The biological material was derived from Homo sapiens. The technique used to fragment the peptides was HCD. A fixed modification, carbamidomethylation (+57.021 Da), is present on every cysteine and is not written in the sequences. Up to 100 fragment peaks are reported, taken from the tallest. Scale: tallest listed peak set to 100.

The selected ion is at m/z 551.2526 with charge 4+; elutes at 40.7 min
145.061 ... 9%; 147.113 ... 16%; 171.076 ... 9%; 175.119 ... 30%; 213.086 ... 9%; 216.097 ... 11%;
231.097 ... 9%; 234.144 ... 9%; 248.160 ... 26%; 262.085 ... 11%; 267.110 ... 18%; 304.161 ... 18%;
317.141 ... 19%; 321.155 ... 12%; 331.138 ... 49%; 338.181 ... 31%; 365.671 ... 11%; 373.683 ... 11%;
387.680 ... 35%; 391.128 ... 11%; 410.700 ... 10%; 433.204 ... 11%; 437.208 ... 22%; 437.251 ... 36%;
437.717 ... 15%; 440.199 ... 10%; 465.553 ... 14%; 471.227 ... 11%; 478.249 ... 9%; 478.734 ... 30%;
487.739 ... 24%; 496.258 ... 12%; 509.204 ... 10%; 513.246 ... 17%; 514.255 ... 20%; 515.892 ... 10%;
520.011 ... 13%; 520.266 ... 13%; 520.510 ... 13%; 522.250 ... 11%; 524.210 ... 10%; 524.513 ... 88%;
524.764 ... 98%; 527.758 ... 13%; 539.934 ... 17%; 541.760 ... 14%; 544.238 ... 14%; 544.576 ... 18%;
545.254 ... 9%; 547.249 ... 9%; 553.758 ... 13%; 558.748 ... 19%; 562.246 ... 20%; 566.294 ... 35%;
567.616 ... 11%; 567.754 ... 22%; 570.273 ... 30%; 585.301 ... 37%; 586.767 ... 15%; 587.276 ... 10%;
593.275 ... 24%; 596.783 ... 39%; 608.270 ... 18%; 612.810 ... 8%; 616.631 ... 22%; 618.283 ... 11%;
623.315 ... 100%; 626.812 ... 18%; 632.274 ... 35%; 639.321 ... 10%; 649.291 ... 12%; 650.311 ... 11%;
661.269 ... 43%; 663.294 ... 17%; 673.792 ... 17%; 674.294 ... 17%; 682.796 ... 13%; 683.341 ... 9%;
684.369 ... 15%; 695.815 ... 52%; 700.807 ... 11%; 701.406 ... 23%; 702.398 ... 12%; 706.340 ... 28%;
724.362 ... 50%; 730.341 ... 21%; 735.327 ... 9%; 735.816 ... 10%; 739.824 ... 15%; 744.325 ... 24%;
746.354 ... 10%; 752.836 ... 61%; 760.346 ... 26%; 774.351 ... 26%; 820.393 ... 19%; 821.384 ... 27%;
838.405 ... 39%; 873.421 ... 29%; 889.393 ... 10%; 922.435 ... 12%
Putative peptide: HEAEGHIVTCETNTGEVYR (very high)
Monoisotopic mass: 2200.9807 Da
Intensity explained: 39%
Residues the ladder does not order: H1-E2, A3-G5
Fragment annotation:
175.119: y1
267.110: b2
321.155: y2-17
331.138: b6(2+)
338.181: y2
387.680: b7(2+)
391.128: int TCE
410.700: y7-18(2+)
437.251: y3
478.734: b9-18(2+)
487.739: b9(2+)
524.210: b5
558.748: b10-18(2+)
566.294: y4
567.754: b10(2+)
623.315: y5
632.274: b11(2+)
661.269: b6
673.792: b12-18(2+)
674.294: b12-18(2+) 13C
682.796: b12(2+)
724.362: y6
739.824: b13(2+)
746.354: a7
774.351: b7
820.393: y7-18
821.384: y7-17
838.405: y7
873.421: b8
922.435: y8-17